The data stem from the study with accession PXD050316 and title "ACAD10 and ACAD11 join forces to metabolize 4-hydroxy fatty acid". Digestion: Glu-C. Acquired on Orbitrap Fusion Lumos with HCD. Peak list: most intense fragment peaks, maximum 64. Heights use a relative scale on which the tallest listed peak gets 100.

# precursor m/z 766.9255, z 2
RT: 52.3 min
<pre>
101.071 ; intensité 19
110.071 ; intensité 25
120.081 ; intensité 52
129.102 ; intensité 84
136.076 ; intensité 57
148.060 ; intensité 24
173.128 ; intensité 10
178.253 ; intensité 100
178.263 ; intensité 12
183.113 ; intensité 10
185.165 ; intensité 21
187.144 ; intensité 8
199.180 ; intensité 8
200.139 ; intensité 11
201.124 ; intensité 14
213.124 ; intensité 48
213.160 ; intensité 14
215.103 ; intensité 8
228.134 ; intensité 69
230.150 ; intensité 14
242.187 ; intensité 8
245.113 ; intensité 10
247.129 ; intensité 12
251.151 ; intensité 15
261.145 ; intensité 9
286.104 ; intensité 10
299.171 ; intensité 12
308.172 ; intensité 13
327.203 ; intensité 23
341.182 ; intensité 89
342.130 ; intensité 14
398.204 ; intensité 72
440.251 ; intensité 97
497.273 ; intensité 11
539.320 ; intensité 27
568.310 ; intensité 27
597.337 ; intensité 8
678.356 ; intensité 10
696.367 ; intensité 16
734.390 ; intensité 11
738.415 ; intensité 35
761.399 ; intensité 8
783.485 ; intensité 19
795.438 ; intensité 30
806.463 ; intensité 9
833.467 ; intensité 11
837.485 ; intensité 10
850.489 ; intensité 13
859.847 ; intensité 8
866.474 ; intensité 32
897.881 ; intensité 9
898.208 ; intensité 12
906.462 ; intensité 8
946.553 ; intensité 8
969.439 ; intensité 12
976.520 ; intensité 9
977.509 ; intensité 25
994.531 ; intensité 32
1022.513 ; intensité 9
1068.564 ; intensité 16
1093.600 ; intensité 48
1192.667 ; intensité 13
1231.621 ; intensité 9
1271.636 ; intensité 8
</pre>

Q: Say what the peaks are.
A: 148.060: y1, 261.145: y2, 398.204: y3, 497.273: y4, 568.310: y5, 696.367: y6, 795.438: y7, 866.474: y8, 994.531: y9, 1093.600: y10, 1192.667: y11, 213.124: b2, 341.182: b3, 440.251: b4, 539.320: b5, 738.415: b7, 837.485: b8, 678.356: y6-H2O, 976.520: y9-H2O, 977.509: y9-NH3, 200.139: internal VQ-CO, 228.134: internal VQ, 251.151: internal HL, 299.171: internal VQA, 308.172: internal AVH, 327.203: internal VQV, 101.071: Q immonium, 110.071: H immonium

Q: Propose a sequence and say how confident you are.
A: [Acetyl]-AVQVVQAVQAVHLE
Assignment confidence: very high
Lower-ranked matches: none in contention

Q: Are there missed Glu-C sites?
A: Missed sites: 0.